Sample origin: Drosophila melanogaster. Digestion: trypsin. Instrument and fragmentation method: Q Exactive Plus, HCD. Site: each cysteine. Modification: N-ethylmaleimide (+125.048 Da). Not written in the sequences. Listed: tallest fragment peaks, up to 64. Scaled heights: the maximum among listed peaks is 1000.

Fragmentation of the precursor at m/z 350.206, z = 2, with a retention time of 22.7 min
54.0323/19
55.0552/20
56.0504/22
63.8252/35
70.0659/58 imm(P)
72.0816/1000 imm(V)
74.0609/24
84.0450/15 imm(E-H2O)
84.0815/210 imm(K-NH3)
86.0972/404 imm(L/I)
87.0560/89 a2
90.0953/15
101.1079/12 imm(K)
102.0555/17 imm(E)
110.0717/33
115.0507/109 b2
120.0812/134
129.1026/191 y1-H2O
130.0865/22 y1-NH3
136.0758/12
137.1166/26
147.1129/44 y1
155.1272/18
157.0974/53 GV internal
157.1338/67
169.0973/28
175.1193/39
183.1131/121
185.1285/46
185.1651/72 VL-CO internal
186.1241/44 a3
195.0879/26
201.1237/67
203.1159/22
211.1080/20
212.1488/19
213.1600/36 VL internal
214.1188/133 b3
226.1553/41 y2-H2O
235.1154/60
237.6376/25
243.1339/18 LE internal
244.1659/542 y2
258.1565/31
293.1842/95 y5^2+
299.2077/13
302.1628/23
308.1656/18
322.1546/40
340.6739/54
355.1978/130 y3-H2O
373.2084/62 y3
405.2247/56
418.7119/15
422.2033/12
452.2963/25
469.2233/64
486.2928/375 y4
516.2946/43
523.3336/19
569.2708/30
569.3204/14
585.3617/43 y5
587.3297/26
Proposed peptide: GGVLEPK
Confidence: high
Modified residues: none
Calculated mass: 698.3963 Da
Explained intensity: 73%
Bond coverage: 5 of 6
Neutral mass: 698.397 Da
Residues whose order the peaks leave open: none